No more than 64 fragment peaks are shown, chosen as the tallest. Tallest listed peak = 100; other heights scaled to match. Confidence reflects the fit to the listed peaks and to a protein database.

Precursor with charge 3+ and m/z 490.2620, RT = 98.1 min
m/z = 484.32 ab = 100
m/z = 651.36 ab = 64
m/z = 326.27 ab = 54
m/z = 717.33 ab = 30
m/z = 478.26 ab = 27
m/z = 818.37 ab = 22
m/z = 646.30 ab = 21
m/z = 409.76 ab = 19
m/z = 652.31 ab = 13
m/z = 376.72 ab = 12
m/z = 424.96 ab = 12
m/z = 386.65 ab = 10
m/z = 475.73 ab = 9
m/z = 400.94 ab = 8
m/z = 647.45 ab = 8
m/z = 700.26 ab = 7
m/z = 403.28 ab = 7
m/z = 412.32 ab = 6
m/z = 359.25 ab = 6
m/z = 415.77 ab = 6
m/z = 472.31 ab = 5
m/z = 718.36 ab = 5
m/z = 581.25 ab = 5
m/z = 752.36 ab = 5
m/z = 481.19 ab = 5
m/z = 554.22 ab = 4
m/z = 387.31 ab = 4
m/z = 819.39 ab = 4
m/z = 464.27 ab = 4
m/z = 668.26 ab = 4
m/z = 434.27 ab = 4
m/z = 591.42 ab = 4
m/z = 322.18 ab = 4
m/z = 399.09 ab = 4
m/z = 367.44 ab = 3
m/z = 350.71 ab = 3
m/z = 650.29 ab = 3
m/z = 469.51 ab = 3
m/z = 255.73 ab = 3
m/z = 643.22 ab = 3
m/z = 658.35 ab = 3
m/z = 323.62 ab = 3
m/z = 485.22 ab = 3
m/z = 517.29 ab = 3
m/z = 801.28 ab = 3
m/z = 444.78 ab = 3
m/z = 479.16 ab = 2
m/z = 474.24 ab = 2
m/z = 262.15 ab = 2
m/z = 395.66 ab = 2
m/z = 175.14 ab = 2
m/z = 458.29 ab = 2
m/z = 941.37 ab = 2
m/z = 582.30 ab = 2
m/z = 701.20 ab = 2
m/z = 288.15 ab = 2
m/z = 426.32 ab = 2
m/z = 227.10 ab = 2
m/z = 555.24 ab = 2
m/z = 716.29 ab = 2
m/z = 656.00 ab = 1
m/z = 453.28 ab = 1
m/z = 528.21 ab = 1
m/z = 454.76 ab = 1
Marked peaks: y_1 at 175.14; y_2 at 288.15; y_5(2+) at 326.27; y_6(2+) at 376.72; b_5-H2O(2+) at 400.94; b_5(2+) at 409.76; y_7(2+) at 412.32; b_6(2+) at 458.29; precursor-H2O(3+) at 484.32; b_2 at 517.29; y_4 at 554.22; y_4 isotope at 555.24; b_8(2+) at 591.42; b_3 at 646.30; b_3 isotope at 647.45; y_5 at 651.36; y_5 isotope at 652.31; b_4 at 717.33; b_4 isotope at 718.36; y_6 at 752.36; b_5 at 818.37; b_5 isotope at 819.39
Best match: [TMT6plex]-TWEATPEHIR
How sure: 99%
Competing matches: none close
Monoisotopic mass: 1467.7673 Da
Matched intensity: 68%
Backbone bonds with an ion: 7 of 9
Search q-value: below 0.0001
Measured neutral mass: 1467.764 Da
Residues whose order the peaks leave open: T1-W2, E7-H8

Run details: The sample comes from Rattus norvegicus. Sample conditions: strain: Han Wistar (RjHan:WI); time: 12 weeks on diet; diet: CDAA and CSAA animals mixed in one TMT plex. Peptides were generated by digestion with trypsin. MS/MS on Orbitrap Fusion Lumos, fragmentation by CID. Fragments were measured at unit resolution, so match them within 0.5 m/z.